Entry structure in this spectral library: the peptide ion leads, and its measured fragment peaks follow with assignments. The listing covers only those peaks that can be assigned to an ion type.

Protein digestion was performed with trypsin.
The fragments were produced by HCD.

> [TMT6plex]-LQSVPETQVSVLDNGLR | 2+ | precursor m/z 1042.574
mz=158.091 int=10 [y1-NH3]
mz=175.118 int=42 [y1]
mz=199.107 int=6 [internal PE-CO]
mz=227.101 int=15 [internal PE]
mz=230.169 int=100 [cleaved tag]
mz=315.257 int=29 [a1]
mz=328.148 int=5 [internal PET]
mz=328.196 int=5 [y3-NH3]
mz=343.252 int=42 [b1]
mz=345.222 int=71 [y3]
mz=442.238 int=14 [y4-NH3]
mz=443.316 int=8 [a2]
mz=456.205 int=14 [internal PETQ]
mz=459.264 int=48 [y4]
mz=471.309 int=46 [b2]
mz=530.346 int=21 [a3]
mz=540.329 int=14 [b3-H2O]
mz=555.272 int=8 [internal PETQV]
mz=558.340 int=83 [b3]
mz=574.289 int=5 [y5]
mz=629.414 int=31 [a4]
mz=639.398 int=14 [b4-H2O]
mz=657.408 int=51 [b4]
mz=883.504 int=9 [b6]
mz=972.540 int=5 [y9]
mz=984.551 int=5 [b7]
mz=1034.060 int=4 [prec-NH3^2]
mz=1112.606 int=8 [b8]
mz=1201.647 int=5 [y11]
mz=1202.644 int=7 [y11 M+1]
mz=1410.720 int=7 [y13-NH3]
mz=1427.738 int=29 [y13]
mz=1428.732 int=50 [y13 M+1]
mz=1613.841 int=5 [y15]
Probability correct: 0.99

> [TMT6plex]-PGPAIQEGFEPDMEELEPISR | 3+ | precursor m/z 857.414
mz=120.080 int=100 [imm F]
mz=158.091 int=11 [y1-NH3]
mz=175.118 int=39 [y1]
mz=185.091 int=11 [internal PD-CO]
mz=213.086 int=41 [internal PD]
mz=230.169 int=45 [cleaved tag]
mz=242.148 int=8 [internal IQ]
mz=258.107 int=13 [internal QE]
mz=262.149 int=8 [y2]
mz=384.242 int=14 [b2]
mz=455.258 int=10 [y4-NH3]
mz=472.285 int=68 [y4]
mz=473.167 int=9 [internal EPDM]
mz=524.336 int=20 [a4]
mz=552.330 int=75 [b4]
mz=601.326 int=13 [y5]
mz=602.208 int=8 [internal PDMEE]
mz=637.419 int=26 [a5]
mz=665.414 int=62 [b5]
mz=714.409 int=20 [y6]
mz=793.471 int=31 [b6]
mz=843.450 int=18 [y7]
mz=922.512 int=18 [b7]
mz=972.492 int=14 [y8]
mz=979.534 int=33 [b8]
mz=1098.605 int=11 [a9]
mz=1103.532 int=17 [y9]
mz=1104.534 int=19 [y9 M+1]
mz=1126.602 int=11 [b9]
mz=1218.556 int=9 [y10]
mz=1219.561 int=12 [y10 M+1]
mz=1255.642 int=13 [b10]
mz=1256.646 int=17 [b10 M+1]
mz=1315.609 int=34 [y11]
mz=1316.613 int=46 [y11 M+1]
Probability correct: 0.90

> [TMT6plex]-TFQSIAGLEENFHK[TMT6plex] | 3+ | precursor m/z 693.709
mz=110.070 int=60 [imm H]
mz=120.080 int=37 [imm F]
mz=143.117 int=13 [internal GL-CO]
mz=171.112 int=8 [internal GL]
mz=230.169 int=86 [cleaved tag]
mz=242.149 int=5 [internal IAG]
mz=257.170 int=32 [y2^2]
mz=330.704 int=8 [y3^2]
mz=331.217 int=11 [b1]
mz=376.274 int=100 [y1]
mz=478.283 int=16 [b2]
mz=513.331 int=68 [y2]
mz=578.345 int=6 [a3]
mz=606.341 int=42 [b3]
mz=660.399 int=20 [y3]
mz=675.361 int=30 [b4-H2O]
mz=774.436 int=12 [y4]
mz=778.461 int=18 [a5]
mz=788.443 int=9 [b5-H2O]
mz=806.455 int=41 [b5]
mz=877.492 int=35 [b6]
mz=903.481 int=12 [y5]
mz=934.512 int=83 [b7]
mz=1019.600 int=6 [a8]
mz=1032.524 int=10 [y6]
mz=1047.596 int=16 [b8]
mz=1176.639 int=10 [b9]
mz=1202.629 int=7 [y8]
mz=1273.662 int=6 [y9]
Probability correct: 0.99